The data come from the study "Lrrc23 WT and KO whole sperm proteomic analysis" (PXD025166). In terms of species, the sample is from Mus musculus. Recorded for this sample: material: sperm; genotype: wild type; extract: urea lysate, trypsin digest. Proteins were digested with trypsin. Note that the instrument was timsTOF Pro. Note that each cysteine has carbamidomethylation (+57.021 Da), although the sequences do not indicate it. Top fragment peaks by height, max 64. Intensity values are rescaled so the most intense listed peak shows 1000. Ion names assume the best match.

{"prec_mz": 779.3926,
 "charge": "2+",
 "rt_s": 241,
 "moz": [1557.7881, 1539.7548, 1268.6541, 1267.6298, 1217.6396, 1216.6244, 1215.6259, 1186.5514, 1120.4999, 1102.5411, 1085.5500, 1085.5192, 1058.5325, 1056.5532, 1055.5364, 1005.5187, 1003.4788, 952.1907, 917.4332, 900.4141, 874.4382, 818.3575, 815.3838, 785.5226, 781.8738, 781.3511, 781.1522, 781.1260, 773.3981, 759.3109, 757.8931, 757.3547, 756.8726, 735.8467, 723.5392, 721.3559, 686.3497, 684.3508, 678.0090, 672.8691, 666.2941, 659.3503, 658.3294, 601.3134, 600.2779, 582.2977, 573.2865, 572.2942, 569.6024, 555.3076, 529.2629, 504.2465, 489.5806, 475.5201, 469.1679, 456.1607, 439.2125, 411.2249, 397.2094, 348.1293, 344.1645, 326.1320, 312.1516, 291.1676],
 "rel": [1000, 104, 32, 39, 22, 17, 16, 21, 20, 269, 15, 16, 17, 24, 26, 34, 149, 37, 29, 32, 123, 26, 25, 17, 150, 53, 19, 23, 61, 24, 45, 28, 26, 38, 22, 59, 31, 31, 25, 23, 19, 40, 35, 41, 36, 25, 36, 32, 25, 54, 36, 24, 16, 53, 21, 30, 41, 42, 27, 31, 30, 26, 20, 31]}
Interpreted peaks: no ion series assigned
Suggested sequence: unassigned